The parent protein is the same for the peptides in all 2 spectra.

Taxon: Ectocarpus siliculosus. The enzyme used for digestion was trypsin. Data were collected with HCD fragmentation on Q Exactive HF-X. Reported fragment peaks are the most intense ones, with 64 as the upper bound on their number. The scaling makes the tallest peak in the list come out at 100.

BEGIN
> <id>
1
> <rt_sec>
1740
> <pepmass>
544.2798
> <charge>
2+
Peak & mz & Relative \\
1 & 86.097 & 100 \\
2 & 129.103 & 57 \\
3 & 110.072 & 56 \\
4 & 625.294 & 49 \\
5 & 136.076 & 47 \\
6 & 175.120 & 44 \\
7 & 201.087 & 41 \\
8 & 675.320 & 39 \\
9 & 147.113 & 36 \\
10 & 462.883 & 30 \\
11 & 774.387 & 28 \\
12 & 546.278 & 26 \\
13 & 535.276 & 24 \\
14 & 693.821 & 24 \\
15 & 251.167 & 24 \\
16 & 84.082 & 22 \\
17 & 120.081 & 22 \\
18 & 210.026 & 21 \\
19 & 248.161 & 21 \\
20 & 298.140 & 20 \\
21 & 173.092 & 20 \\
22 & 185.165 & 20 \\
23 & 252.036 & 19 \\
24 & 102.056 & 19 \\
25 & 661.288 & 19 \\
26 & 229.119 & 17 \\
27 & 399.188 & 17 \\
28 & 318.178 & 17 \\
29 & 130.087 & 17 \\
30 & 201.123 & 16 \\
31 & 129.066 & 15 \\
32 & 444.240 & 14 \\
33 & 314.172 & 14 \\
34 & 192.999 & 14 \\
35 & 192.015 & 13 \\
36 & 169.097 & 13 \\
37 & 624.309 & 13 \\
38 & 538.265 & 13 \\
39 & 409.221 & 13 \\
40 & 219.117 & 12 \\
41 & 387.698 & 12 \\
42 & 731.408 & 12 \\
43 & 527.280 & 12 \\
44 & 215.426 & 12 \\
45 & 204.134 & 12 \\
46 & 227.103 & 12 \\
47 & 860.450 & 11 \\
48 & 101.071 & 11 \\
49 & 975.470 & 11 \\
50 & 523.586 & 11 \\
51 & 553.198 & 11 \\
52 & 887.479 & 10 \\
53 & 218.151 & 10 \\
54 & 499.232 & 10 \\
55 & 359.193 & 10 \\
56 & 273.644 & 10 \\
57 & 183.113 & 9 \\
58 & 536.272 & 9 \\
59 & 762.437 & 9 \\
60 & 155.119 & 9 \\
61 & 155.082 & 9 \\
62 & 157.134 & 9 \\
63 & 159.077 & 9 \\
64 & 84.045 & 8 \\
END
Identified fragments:
86.097 imm(L/I)
110.072 imm(H)
136.076 imm(Y)
175.120 y1
201.087 b2
675.320 y5
774.387 y6
546.278 y4
535.276 precursor-H2O++
173.092 a2
102.056 a1
444.240 y7++
314.172 b3
409.221 y3
387.698 y6++
887.479 y7
273.644 y4++
84.045 imm(E-H2O)
Peptide matches:
  EALVEHYAR, 99%

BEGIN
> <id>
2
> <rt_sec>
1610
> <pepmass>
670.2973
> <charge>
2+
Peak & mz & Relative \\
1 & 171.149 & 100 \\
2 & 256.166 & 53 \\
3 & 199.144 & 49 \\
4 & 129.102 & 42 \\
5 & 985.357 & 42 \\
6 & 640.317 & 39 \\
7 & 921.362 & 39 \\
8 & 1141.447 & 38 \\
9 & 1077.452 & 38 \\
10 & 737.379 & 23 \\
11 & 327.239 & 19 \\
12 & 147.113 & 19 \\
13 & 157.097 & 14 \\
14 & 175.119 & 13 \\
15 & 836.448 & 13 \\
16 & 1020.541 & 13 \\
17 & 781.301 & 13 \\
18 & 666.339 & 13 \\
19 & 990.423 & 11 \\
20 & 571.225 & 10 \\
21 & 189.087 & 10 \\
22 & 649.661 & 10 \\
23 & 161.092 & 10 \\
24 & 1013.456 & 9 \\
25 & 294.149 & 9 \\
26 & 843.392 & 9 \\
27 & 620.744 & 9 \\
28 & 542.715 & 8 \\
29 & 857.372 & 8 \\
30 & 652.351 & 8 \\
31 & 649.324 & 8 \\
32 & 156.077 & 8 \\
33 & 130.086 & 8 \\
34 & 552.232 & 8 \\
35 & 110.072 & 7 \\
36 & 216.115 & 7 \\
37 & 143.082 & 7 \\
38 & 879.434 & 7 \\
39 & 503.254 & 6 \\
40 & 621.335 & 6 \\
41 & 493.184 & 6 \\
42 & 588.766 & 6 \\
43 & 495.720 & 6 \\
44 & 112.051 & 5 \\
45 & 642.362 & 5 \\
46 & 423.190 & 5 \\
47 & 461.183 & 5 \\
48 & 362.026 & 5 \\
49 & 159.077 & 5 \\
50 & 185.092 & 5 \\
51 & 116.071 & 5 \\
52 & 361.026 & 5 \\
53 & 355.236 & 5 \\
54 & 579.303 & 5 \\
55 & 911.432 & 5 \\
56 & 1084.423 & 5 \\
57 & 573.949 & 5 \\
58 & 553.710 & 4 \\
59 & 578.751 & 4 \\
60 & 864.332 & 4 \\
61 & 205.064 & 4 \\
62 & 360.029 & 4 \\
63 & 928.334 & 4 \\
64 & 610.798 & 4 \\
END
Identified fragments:
171.149 a2
256.166 b3
199.144 b2
129.102 y1-H2O
985.357 y8
921.362 y8-CH4SO
1141.447 y10
1077.452 y10-CH4SO
327.239 a4
147.113 y1
157.097 int VG
781.301 y6
571.225 y10++
294.149 y2
542.715 y9++
130.086 y1-NH3
552.232 y4
493.184 y8++
423.190 y3
461.183 y8-CH4SO++
355.236 b4
1084.423 y9
864.332 y7-CH4SO
205.064 int GM(+15.99)
928.334 y7
Peptide matches:
  VVGVGM(+15.99)NDEEM(+15.99)K, 99%

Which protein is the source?
Methyltransferase type 11 domain-containing protein (Esi_0117_0075, D7FI59).

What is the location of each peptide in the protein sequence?
EALVEHYAR (167-175), VVGVGMNDEEMK (203-214).

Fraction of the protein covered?
In residues: 21 of 545, or 4%.